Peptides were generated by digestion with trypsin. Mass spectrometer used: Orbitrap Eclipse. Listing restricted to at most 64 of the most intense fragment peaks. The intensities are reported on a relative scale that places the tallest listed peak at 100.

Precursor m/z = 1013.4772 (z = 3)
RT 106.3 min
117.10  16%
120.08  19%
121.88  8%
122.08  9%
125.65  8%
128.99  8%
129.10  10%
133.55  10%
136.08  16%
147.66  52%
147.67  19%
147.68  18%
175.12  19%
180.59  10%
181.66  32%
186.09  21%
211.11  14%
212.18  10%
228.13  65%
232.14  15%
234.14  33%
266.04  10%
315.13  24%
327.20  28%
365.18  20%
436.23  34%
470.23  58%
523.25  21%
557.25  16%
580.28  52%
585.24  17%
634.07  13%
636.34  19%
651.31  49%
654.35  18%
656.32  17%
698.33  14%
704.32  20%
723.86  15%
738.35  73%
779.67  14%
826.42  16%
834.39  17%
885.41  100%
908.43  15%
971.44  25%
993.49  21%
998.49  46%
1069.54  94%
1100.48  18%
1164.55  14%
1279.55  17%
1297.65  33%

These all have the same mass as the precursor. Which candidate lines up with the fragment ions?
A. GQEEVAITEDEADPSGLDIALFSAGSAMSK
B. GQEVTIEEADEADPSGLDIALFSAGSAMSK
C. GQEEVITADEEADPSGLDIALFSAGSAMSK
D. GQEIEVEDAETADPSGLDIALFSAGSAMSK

Pick D, GQEIEVEDAETADPSGLDIALFSAGSAMSK. b and y ions matched: 14 for A, 14 for B, 15 for C and 18 for D.

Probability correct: 0.99
Explained peaks: 234.14 -> y2 | 365.18 -> y3 | 436.23 -> y4 | 523.25 -> y5 | 580.28 -> y6 | 651.31 -> y7 | 738.35 -> y8 | 885.41 -> y9 | 998.49 -> y10 | 1069.54 -> y11 | 1297.65 -> y13 | 826.42 -> y17^2+ | 186.09 -> b2 | 315.13 -> b3 | 557.25 -> b5 | 656.32 -> b6 | 971.44 -> b9 | 1100.48 -> b10 | 129.10 -> y1-H2O | 470.23 -> internal PSGLD | 120.08 -> imm(F)